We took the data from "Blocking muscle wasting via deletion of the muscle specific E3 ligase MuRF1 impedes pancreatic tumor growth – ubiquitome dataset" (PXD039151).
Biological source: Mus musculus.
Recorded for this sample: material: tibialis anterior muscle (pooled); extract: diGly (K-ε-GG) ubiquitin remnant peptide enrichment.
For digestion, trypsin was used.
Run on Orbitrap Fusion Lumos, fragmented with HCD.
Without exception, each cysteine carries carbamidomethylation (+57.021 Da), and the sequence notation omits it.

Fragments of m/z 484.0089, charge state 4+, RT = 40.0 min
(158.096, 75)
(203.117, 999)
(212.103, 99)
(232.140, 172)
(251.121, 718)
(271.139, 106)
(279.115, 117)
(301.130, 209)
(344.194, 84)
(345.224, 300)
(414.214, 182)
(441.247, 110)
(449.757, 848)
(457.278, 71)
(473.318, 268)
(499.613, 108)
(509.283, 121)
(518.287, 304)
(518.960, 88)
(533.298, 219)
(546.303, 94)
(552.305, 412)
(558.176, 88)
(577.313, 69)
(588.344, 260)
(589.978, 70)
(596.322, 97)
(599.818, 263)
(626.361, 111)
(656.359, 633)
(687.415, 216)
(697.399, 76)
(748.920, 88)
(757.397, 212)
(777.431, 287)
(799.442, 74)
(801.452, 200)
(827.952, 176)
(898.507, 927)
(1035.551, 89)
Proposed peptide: FMTK[+114.0429]IYHPNVDKLGR 0.99
Elemental formula: C87H137N25O23S; Monoisotopic mass: 1932.0040 Da; Mass error: +1.3 ppm; Bonds covered: 12 of 14; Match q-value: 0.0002; Species: Mus musculus; Observed mass: 1932.006 Da
Fragment assignments: 212.10 = internal PN | 232.14 = y2 | 251.12 = a2 | 279.12 = b2 | 301.13 = internal YH | 344.19 = internal TK[+114.0429] | 345.22 = y3 | 414.21 = internal IYH | 441.25 = y8-NH3 2+ | 449.76 = y8 2+ | 457.28 = internal TK[+114.0429]I | 473.32 = y4 | 509.28 = y9-H2O 2+ | 518.29 = y9 2+ | 552.31 = y13 3+ | 588.34 = y5 | 599.82 = y10 2+ | 656.36 = y11 2+ | 687.42 = y6 | 777.43 = y12 2+ | 801.45 = y7 | 827.95 = y13 2+ | 898.51 = y8